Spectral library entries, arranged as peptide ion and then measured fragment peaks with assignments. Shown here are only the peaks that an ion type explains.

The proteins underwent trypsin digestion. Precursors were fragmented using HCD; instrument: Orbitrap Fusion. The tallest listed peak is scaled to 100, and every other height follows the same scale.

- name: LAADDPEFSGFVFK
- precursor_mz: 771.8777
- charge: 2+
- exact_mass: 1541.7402
     Mass         I annotation
-----------------------------
 1057.531       100        y9
  185.128        83        b2
  157.133        62        a2
  831.438        28        y7
  294.181        25        y2
  529.270        25      y9++
  684.370        24        y6
  147.112        18        y1
  302.098        17  int(ADD)
  227.102        17   int(PE)
 1358.621        15       y12
 1172.556        15       y10
  597.338        15        y5
  960.480        13        y8
  258.108        12  int(AAD)
  373.136        12 int(AADD)
 1287.583        11       y11
  393.249        11        y3
  187.071        11   int(AD)
  374.171        11  int(PEF)
  256.165        10        b3
  371.192        10        b4
  486.218        10        b5
  130.086        10    y1-NH3
  665.291         9 int(PEFSGF)
  143.081         8   int(AA)
  213.087         7   int(DP)
  199.107         6 int(PE-CO)
$$$$
Confidence: secure, 99%